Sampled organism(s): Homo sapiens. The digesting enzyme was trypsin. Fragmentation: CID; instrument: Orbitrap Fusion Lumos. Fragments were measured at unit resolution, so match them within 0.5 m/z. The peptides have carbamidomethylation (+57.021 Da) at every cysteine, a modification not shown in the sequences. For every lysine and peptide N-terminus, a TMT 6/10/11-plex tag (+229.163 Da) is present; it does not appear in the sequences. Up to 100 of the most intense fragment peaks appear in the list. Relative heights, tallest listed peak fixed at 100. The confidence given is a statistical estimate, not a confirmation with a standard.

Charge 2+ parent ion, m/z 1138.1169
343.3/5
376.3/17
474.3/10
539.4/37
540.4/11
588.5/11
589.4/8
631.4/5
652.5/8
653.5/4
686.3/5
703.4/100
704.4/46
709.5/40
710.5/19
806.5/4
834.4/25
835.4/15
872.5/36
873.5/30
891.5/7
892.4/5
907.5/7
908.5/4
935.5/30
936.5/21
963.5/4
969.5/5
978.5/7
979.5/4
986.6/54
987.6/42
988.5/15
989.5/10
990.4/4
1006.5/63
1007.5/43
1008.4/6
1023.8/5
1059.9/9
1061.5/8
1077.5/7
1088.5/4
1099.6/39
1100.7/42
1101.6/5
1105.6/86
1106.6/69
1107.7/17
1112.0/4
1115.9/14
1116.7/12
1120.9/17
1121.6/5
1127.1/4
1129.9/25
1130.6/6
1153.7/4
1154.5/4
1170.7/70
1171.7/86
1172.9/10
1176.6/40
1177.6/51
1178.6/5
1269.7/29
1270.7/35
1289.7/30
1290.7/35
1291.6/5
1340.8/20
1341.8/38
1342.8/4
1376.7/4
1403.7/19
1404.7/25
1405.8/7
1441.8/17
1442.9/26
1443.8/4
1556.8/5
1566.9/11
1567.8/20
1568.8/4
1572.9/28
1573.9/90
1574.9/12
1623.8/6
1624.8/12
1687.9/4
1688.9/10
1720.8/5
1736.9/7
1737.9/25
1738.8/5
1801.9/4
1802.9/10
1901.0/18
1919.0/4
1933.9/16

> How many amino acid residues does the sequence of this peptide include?
16 residues in total.

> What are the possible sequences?
LMNDMTAVALNYGIYK
Reliability: near certain

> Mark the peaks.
{"703.4": "b4", "1105.6": "b8", "1170.7": "y8", "1106.6": "b8 isotope", "1006.5": "b7", "986.6": "y6", "704.4": "b4 isotope", "1007.5": "b7 isotope", "987.6": "y6 isotope", "709.5": "y4", "1176.6": "b9", "1099.6": "y7", "539.4": "y2", "872.5": "y5", "935.5": "b6", "1289.7": "b10", "1269.7": "y9", "1572.9": "y12", "834.4": "b5", "1129.9": "prec-17^2", "936.5": "b6 isotope", "1340.8": "y10", "1403.7": "b11", "710.5": "y4 isotope", "1441.8": "y11", "376.3": "y1", "835.4": "b5 isotope", "540.4": "y2 isotope", "588.5": "b3", "1566.9": "b12", "474.3": "b2", "652.5": "y3", "907.5": "a6", "978.5": "a7", "1736.9": "b14", "1077.5": "a8", "1623.8": "b13", "686.3": "b4-17", "969.5": "y6-17", "343.3": "b1", "1801.9": "y14", "1088.5": "b8-17", "653.5": "y3 isotope", "1153.7": "y8-17", "1687.9": "y13", "806.5": "a5"}

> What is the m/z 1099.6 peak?
The signal at m/z 1099.6 is annotated y7: the last 7 residues (LNYGIYK), charge 1+.

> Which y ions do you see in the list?
y1, y2, y3, y4, y5, y6, y7, y8, y9, y10, y11, y12, y13 and y14.